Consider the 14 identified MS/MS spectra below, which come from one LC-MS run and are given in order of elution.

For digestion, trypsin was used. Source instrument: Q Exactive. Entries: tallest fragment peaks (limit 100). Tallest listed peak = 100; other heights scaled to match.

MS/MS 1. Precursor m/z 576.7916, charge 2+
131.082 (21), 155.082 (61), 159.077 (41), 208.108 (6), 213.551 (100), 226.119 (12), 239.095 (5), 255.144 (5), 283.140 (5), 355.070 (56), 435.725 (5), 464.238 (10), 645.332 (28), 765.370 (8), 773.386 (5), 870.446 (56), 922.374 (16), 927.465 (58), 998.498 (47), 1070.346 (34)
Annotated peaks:
- y8, 870.446
- y8²⁺, 435.725
- y9, 927.465
- y9²⁺, 464.238
- y10, 998.498
- b2, 155.082
- b3, 226.119
- b4, 283.140
- b3-H2O, 208.108
- a4, 255.144
- int. AS-CO, 131.082
- int. AS, 159.077
ID: GPAGHVVSDASR
Match confidence: 90%
Alternatives: nothing close
Precursor mass error: +0.3 ppm; Observed mass: 1151.569 Da; Stretches of unproven order: G1-P2, H5-R12

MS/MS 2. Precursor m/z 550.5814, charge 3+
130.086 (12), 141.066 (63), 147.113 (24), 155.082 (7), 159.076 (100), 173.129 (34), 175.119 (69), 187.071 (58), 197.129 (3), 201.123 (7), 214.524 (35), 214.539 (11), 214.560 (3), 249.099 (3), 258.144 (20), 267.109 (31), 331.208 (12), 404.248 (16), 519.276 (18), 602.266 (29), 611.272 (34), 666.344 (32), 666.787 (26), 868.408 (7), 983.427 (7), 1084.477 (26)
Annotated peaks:
- y1, 147.113
- y3, 404.248
- y4, 519.276
- y5, 666.344
- y7, 868.408
- y8, 983.427
- y9, 1084.477
- y10²⁺, 611.272
- b2, 187.071
- y1-NH3, 130.086
- y2-H2O, 258.144
- y10-H2O²⁺, 602.266
- y11-H2O²⁺, 666.787
- a2, 159.076
- int. EH-H2O, 249.099
- int. EH, 267.109
ID: GEIEHTDSDFDKEK
Match confidence: 99%
Alternatives: nothing close
Precursor mass error: +0.4 ppm; Observed mass: 1648.722 Da; Stretches of unproven order: G1-E2, I3-E4, S8-D9, K12-E13

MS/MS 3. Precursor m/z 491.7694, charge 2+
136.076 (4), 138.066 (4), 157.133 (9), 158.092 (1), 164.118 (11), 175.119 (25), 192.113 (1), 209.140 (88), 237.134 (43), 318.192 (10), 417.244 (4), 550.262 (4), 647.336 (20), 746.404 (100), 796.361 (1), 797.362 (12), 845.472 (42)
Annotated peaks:
- y1, 175.119
- y3, 417.244
- y5, 647.336
- y6, 746.404
- y7, 845.472
- b2, 237.134
- y1-NH3, 158.092
- b3-H2O, 318.192
- a2, 209.140
ID: HVVTEIER
Match confidence: 99%
Alternatives: nothing close
Precursor mass error: -0.1 ppm; Observed mass: 981.524 Da; Stretches of unproven order: T4-E5, I6-E7

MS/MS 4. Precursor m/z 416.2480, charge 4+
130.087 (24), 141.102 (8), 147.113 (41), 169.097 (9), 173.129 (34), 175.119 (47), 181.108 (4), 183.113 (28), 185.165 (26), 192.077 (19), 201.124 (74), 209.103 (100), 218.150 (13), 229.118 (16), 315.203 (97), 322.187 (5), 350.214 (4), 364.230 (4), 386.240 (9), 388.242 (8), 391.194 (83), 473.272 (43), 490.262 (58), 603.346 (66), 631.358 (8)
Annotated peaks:
- y1, 147.113
- y2, 218.150
- y3, 315.203
- y4, 386.240
- y5, 473.272
- b2, 209.103
- b3, 322.187
- y1-NH3, 130.087
- y2-NH3, 201.124
- a2, 181.108
- int. AP-CO, 141.102
- int. AP, 169.097
- int. ID, 229.118
ID: AHIDGGAKKVVISAPAK
Match confidence: 90%
Alternatives: nothing close
Precursor mass error: +0.3 ppm; Observed mass: 1660.963 Da; Stretches of unproven order: A1-H2, D4-I12

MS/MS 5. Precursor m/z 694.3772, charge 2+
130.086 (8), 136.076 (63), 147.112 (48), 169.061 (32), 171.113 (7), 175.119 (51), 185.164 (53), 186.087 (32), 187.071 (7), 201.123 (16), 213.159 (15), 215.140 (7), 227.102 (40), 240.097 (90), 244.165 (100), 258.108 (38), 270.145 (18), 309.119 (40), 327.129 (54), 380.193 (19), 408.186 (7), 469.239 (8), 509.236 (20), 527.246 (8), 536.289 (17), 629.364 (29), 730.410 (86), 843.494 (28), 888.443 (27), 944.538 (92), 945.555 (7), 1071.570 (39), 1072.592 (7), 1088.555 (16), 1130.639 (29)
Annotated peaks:
- y1, 147.112
- y2, 244.165
- y7, 629.364
- y8, 730.410
- y9, 843.494
- y10, 944.538
- y12, 1130.639
- b2, 258.108
- y1-NH3, 130.086
- b2-H2O, 240.097
- b3-H2O, 327.129
- b5-H2O, 527.246
- int. VT, 201.123
- int. TI, 215.140
ID: EQSVTITGGSALPK
Match confidence: 99%
Alternatives: nothing close
Precursor mass error: +3.2 ppm; Observed mass: 1386.740 Da; Stretches of unproven order: E1-Q2, S3-V4, G8-L12

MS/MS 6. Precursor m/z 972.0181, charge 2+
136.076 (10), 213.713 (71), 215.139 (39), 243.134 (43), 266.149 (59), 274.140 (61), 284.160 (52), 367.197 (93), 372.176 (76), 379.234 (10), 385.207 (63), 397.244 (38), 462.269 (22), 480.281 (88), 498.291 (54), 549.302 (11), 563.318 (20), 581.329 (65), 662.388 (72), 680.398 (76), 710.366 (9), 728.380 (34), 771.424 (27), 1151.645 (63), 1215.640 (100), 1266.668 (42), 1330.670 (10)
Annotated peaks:
- y11, 1215.640
- y12, 1330.670
- b2, 243.134
- b3, 372.176
- b6, 728.380
- y11-CH4SO, 1151.645
- y12-CH4SO, 1266.668
- b6-H2O, 710.366
- a2, 215.139
ID: EIELKDPIENM(+15.99)GAQLVK
Match confidence: 90%
Alternatives: nothing close
Precursor mass error: +7.0 ppm; Observed mass: 1942.022 Da; Stretches of unproven order: E1-I2, L4-K5, P7-K17

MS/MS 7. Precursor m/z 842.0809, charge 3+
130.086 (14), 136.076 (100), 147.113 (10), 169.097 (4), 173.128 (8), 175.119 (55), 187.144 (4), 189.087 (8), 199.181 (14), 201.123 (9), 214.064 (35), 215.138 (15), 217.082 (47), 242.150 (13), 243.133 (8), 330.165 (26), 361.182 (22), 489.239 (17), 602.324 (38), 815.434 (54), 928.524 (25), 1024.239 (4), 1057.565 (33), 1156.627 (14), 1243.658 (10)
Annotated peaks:
- y1, 175.119
- y3, 361.182
- y4, 489.239
- y5, 602.324
- y7, 815.434
- y8, 928.524
- y9, 1057.565
- y10, 1156.627
- y11, 1243.658
- b3, 330.165
- int. ST, 189.087
- int. EI-CO, 215.138
- int. LQ, 242.150
- int. EI, 243.133
- immonium Y, 136.076
ID: TEVYSTAADNQTSVEINVLQGER
Match confidence: 90%
Alternatives: nothing close
Precursor mass error: +4.7 ppm; Observed mass: 2523.221 Da; Stretches of unproven order: T1-V3, Y4-T12, N17-V18, G21-E22

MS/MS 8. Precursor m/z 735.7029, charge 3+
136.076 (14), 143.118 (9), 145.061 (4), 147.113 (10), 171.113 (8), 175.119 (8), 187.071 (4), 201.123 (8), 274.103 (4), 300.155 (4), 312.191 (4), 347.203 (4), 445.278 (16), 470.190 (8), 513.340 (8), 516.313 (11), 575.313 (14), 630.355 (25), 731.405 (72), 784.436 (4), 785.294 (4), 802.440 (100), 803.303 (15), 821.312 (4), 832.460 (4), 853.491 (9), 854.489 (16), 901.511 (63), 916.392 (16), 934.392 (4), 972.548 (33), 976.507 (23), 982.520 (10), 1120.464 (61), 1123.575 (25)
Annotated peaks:
- y1, 147.113
- y4, 445.278
- y5, 516.313
- y6, 630.355
- y7, 731.405
- y8, 802.440
- y9, 901.511
- y10, 972.548
- b2, 145.061
- b3, 274.103
- b8, 821.312
- b9, 934.392
- b11, 1120.464
- y8-H2O, 784.436
- b8-H2O, 803.303
- b9-H2O, 916.392
- int. AV-CO, 143.118
- int. AV, 171.113
- int. GE, 187.071
- int. IAD, 300.155
ID: SGETEDTTIADLAVATNAGQIK
Match confidence: 99%
Alternatives: nothing close
Precursor mass error: +2.7 ppm; Observed mass: 2204.087 Da; Stretches of unproven order: S1-G2, T4-T8, A10-D11, G19-I21

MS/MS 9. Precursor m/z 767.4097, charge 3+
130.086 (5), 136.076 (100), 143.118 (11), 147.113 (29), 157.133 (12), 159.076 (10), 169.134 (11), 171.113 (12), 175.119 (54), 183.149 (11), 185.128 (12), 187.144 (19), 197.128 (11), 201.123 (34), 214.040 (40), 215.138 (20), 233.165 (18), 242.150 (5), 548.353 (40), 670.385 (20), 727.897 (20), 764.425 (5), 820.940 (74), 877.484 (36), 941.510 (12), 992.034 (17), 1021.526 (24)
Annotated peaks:
- y1, 175.119
- y10²⁺, 548.353
- y12²⁺, 670.385
- y13²⁺, 727.897
- y14²⁺, 820.940
- y15²⁺, 877.484
- y16²⁺, 941.510
- y17²⁺, 992.034
- b2, 171.113
- a2, 143.118
- int. PV-CO, 169.134
- int. PV, 197.128
- int. VT, 201.123
- int. QI, 242.150
ID: LGM(+15.99)TQIWDEDGVLRPVTVVR
Match confidence: 90%
Alternatives: nothing close
Precursor mass error: +3.4 ppm; Observed mass: 2299.207 Da; Stretches of unproven order: L1-G2, E9-D10, G11-V19

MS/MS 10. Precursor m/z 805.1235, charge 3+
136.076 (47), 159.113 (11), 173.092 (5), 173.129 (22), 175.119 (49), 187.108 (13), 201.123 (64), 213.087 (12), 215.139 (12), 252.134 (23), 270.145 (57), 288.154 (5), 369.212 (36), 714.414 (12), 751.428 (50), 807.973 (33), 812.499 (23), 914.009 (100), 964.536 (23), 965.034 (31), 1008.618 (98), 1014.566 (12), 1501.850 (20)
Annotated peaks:
- y1, 175.119
- y7, 812.499
- y9, 1008.618
- y14, 1501.850
- y14²⁺, 751.428
- y15²⁺, 807.973
- y17²⁺, 914.009
- y18²⁺, 964.536
- b2, 201.123
- b3, 288.154
- b3-H2O, 270.145
- b4-H2O, 369.212
- a2, 173.129
- int. SV-CO, 159.113
- int. AT, 173.092
- int. SV, 187.108
- int. PD, 213.087
- int. LT, 215.139
- y18²⁺ M+1, 965.034
ID: VTSVVTPDLPATSHPVPLTNVLR
Match confidence: 90%
Alternatives: nothing close
Precursor mass error: +4.6 ppm; Observed mass: 2412.349 Da; Stretches of unproven order: V1-T2, P7-D8, P10-H14, P15-V16, P17-L22

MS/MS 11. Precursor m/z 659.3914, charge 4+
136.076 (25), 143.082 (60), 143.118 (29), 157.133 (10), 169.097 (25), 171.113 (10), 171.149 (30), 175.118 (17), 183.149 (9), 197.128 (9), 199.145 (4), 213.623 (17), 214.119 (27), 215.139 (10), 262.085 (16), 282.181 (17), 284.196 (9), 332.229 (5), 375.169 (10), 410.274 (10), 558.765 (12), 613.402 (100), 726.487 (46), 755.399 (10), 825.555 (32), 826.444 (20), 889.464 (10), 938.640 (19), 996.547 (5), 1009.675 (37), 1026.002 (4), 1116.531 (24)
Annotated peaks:
- y3, 332.229
- y6, 613.402
- y7, 726.487
- y8, 825.555
- y9, 938.640
- y10, 1009.675
- b2, 143.082
- b3, 214.119
- int. AV-CO, 143.118
- int. PA, 169.097
- int. AV, 171.113
- int. NM(+15.99), 262.085
- int. LPA, 282.181
- int. VAL, 284.196
- int. LNM(+15.99), 375.169
- int. PALK, 410.274
ID: AAALNM(+15.99)IPTKTGAAQAVALVLPALKGK
Match confidence: 90%
Alternatives: nothing close
Precursor mass error: +2.4 ppm; Observed mass: 2633.536 Da; Stretches of unproven order: L4-V17, P22-L24, K25-K27

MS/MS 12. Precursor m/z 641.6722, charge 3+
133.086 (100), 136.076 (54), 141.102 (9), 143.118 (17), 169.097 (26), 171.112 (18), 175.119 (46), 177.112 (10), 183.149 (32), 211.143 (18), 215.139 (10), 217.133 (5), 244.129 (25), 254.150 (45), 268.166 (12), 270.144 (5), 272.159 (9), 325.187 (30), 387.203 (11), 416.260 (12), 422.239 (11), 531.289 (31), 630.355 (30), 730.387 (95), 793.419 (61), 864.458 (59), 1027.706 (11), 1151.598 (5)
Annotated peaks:
- y1, 175.119
- y3, 416.260
- y4, 531.289
- y5, 630.355
- y6, 793.419
- y7, 864.458
- y10, 1151.598
- b3, 244.129
- int. AP-CO, 141.102
- int. VA-CO, 143.118
- int. AP, 169.097
- int. VA, 171.112
- int. SLA-H2O, 254.150
- int. SLA, 272.159
- int. APAF, 387.203
- immonium Y, 136.076
ID: SGVAAPAFASSLAYVDQLR
Match confidence: 90%
Alternatives: nothing close
Precursor mass error: +2.6 ppm; Observed mass: 1921.995 Da; Stretches of unproven order: S1-V3, A4-A9, S10-L12, Q17-L18

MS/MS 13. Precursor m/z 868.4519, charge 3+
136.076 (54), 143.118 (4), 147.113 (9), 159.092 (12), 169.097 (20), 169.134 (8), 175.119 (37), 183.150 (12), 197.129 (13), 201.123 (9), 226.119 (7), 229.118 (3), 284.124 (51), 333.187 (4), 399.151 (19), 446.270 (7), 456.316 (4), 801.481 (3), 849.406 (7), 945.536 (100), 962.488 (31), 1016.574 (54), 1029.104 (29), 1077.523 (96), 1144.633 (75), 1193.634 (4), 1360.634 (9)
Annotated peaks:
- y1, 175.119
- y3, 333.187
- y4, 446.270
- y7, 801.481
- y9, 945.536
- y10, 1016.574
- y12, 1144.633
- b7, 849.406
- b8, 962.488
- b9, 1077.523
- b12, 1360.634
- int. PA, 169.097
- int. LS, 201.123
- int. LD, 229.118
- int. DPA, 284.124
- int. DPAD, 399.151
- immonium Y, 136.076
ID: ARDTYEILDPADVGAAGSEIILSAR
Match confidence: 90%
Alternatives: nothing close
Precursor mass error: +3.8 ppm; Observed mass: 2602.334 Da; Stretches of unproven order: A1-I7, P10-D12, G14-A15, G17-S18, E19-I21, S23-A24

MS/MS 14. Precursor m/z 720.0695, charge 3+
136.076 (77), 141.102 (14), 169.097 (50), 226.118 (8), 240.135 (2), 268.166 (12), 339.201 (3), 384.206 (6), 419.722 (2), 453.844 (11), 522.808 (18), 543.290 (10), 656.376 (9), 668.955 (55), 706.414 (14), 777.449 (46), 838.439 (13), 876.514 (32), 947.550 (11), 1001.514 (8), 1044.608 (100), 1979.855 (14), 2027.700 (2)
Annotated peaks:
- y6, 706.414
- y7, 777.449
- y8, 876.514
- y9, 947.550
- y10, 1044.608
- y10²⁺, 522.808
- b10, 838.439
- b11, 1001.514
- int. PA-CO, 141.102
- int. PA, 169.097
- int. GPA, 226.118
- int. PAA, 240.135
- int. PAV, 268.166
- int. PAVA, 339.201
- int. PAVAGF, 543.290
- immonium Y, 136.076
ID: AQGSVVGPAAYIPAVAGFLLEK
Match confidence: 90%
Alternatives: nothing close
Precursor mass error: +1.5 ppm; Observed mass: 2157.187 Da; Stretches of unproven order: A1-A10, G17-K22